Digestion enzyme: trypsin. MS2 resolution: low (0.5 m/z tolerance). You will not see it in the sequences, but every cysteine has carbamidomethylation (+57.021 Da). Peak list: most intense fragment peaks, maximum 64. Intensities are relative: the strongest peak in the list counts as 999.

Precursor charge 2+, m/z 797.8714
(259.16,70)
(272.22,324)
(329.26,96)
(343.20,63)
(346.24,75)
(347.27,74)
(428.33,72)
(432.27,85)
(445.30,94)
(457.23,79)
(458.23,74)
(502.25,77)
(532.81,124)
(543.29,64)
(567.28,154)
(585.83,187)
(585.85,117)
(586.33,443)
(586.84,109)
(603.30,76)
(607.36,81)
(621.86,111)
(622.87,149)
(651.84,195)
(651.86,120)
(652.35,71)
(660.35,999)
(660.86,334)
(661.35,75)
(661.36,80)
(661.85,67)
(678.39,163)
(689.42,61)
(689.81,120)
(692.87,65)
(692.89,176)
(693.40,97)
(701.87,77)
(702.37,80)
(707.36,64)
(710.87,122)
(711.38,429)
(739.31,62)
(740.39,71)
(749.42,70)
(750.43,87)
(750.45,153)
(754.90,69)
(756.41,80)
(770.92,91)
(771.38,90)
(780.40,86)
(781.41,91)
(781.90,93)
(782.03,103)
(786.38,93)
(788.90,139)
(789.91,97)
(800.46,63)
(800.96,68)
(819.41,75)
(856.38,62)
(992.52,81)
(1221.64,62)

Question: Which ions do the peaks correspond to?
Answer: 272.22 y2 +PR; 678.39 y6; 749.42 y7 +A; 432.27 y8^2 +N; 992.52 y9 +E; 660.35 y12^2 +PET; 710.87 y13^2 +T; 502.25 b5; 603.30 b6 +T; 788.90 prec-H2O^2

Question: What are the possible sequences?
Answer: SSTPETENAFSATPR [0.99]

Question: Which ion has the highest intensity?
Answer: It is y12^2 at m/z 660.35: the last 12 residues (PETENAFSATPR), charge 2+.

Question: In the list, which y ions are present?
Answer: y2, y6, y7, y8, y9, y12 and y13.

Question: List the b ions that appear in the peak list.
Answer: b5 and b6.